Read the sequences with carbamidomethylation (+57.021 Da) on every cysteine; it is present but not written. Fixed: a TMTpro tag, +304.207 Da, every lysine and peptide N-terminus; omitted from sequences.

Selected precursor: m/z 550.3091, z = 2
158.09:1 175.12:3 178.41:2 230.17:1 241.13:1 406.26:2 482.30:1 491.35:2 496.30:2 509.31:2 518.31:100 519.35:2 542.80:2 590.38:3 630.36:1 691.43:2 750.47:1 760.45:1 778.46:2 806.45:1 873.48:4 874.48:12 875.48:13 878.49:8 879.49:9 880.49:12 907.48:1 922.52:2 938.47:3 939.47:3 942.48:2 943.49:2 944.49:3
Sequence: TIATSM[Oxidation]R
Conf.: probable
Monoisotopic mass: 1098.6028 Da
Mass error: +0.8 ppm
Explained intensity: 59%
Backbone bonds with an ion: 6 of 6
Precursor neutral mass: 1098.604 Da
Order taken from the database: none
Explained peaks:
y1-NH3+: 158.09
y1+: 175.12
b1+: 406.26
a2+: 491.35
precursor-CH4SO++: 518.31
b2+: 519.35
b3+: 590.38
y6-CH4SO+: 630.36
b4+: 691.43
a5+: 750.47
b5-H2O+: 760.45
b5+: 778.46
b6-H2O+: 907.48

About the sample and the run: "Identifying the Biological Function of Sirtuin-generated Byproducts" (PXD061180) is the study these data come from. This sample is of Homo sapiens origin. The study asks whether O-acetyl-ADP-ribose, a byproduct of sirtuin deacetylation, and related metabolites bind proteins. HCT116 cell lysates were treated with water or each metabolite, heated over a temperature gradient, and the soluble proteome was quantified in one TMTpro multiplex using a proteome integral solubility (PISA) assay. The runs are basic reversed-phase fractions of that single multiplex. Sample conditions: strain: HCT116; material: cell lysate; extract: soluble fraction after 48-58 °C heat gradient; multiplexed treatments: water control, O-acetyl-ADP-ribose, ADP-ribose, nicotinamide, NAD, AMP (1 mM each). Protease for the digest: trypsin. The fragmentation method was HCD, and the measurements were made on Orbitrap Fusion Lumos.